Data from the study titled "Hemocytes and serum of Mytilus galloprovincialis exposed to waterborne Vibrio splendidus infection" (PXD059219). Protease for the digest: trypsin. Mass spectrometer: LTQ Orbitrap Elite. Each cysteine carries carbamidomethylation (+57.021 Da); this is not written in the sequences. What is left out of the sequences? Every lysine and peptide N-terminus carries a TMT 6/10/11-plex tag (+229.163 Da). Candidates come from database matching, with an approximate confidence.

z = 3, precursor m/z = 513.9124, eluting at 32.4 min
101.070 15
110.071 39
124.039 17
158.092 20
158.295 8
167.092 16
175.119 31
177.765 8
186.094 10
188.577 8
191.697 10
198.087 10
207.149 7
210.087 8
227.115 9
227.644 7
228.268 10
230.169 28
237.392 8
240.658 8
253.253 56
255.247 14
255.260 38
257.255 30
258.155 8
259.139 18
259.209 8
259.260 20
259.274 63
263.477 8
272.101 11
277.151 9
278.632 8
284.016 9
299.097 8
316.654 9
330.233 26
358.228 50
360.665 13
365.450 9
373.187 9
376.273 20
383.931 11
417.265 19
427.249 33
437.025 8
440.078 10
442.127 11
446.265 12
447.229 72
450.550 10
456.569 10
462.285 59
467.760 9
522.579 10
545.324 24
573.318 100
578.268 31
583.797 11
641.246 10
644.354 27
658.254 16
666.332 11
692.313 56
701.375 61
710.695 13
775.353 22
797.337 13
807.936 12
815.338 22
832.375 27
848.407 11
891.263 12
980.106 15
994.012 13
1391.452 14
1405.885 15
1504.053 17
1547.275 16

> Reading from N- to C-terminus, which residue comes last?
Arginine, R.

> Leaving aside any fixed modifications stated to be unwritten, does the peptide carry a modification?
Reportable modification: yes; oxidation on M7.

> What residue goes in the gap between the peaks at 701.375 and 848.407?
The residue matching the gap of 147.032 is methionine (M) with oxidation, residue mass 147.035.

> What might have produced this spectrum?
GASQAGM[+15.9949]NMGNTR - high

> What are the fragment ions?
mz,ion
175.119,y1
447.229,y4
578.268,y5
692.313,y6
358.228,b2
573.318,b4
644.354,b5
701.375,b6
848.407,b7
158.092,y1-NH3
258.155,y2-H2O
259.139,y2-NH3
775.353,y7-CH4SO
832.375,y8-CH4SO
427.249,b3-H2O
330.233,a2
417.265,a3
545.324,a4
101.070,imm Q
230.169,tag ion

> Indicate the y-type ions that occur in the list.
y1, y4, y5 and y6.

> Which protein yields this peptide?
Transgelin (MGAL_10B074503, A0A8B6CWL2), residues 177 to 189.